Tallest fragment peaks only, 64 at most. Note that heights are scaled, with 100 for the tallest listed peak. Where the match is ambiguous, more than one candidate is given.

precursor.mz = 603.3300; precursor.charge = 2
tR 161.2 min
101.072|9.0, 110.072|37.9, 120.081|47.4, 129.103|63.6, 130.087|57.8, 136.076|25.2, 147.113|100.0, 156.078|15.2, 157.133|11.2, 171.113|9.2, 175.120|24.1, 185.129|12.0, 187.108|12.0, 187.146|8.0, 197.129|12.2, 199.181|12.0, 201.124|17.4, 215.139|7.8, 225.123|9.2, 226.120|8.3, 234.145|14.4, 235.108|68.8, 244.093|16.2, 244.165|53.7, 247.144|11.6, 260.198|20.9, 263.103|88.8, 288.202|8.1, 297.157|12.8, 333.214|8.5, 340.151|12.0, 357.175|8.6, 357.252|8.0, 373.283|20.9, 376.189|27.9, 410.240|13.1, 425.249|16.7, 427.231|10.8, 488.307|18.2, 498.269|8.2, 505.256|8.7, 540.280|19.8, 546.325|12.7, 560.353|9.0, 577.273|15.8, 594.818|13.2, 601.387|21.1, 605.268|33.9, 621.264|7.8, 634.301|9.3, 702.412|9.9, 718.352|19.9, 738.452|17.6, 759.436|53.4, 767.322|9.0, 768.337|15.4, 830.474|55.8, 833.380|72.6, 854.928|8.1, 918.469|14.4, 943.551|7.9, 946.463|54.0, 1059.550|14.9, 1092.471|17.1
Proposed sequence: QLDQ[-17.0265]HLDLLK (0.80); alternatively Q[-17.0265]LDQHLDLLK (0.05)
The fragments leave the site open.
Source protein: Laminin subunit beta-2 (LAMB2, P55268) | Residues: 1313-1322 | Observed mass: 1204.645 Da
Labelled peaks under the best match:
- 147.11: y1 +K
- 260.20: y2 +L
- 373.28: y3 +L
- 488.31: y4 +D
- 601.39: y5 +L
- 738.45: y6 +H
- 425.25: y7^2 +Q[-17.0265]
- 357.18: b3 +QLD
- 605.27: b5 +Q[-17.0265]H
- 718.35: b6 +L
- 833.38: b7 +D
- 946.46: b8 +L
- 1059.55: b9 +L
- 129.10: y1-18
- 130.09: y1-17
- 225.12: b2-17
- 340.15: b3-17
- 101.07: a1
- 577.27: a5
- 918.47: a8
- 594.82: prec-17^2
- 110.07: imm. H

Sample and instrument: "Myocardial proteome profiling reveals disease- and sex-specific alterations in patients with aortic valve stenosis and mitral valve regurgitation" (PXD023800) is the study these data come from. The biological material was derived from Homo sapiens. Sample details: run type: pooled QC; method: Q Exactive HF-X, label-free data-dependent acquisition, unfractionated. Digestion: trypsin. Fragmented using HCD.